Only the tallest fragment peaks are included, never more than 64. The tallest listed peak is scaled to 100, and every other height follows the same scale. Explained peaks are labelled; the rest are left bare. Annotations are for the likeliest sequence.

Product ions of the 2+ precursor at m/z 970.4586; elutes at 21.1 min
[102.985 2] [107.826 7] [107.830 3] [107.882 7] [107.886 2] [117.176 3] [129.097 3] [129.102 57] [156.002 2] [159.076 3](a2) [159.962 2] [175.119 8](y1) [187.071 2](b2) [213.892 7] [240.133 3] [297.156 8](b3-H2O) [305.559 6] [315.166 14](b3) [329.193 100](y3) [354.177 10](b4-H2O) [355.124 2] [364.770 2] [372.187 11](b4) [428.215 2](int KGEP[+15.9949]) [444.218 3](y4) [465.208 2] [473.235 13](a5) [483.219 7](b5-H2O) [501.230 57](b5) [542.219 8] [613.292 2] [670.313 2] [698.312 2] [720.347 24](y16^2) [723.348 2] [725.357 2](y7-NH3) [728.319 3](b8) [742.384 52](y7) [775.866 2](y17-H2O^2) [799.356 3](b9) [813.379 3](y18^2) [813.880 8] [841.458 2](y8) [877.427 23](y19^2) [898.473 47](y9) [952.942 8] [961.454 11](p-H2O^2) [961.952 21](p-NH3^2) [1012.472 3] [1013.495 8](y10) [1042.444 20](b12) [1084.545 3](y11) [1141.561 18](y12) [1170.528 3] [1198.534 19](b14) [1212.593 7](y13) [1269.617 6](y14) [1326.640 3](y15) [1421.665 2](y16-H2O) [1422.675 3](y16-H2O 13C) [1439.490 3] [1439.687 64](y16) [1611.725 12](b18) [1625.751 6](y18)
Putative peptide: GEKGEP[+15.9949]GGAGADGVP[+15.9949]GKDGPR
Match probability: 75%

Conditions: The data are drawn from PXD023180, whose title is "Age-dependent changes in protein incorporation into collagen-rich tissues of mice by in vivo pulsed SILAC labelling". Sample from Mus musculus. Experimental condition: treatment: pulsed SILAC heavy lysine diet. Protein digestion was performed with trypsin. Fragmentation used: HCD.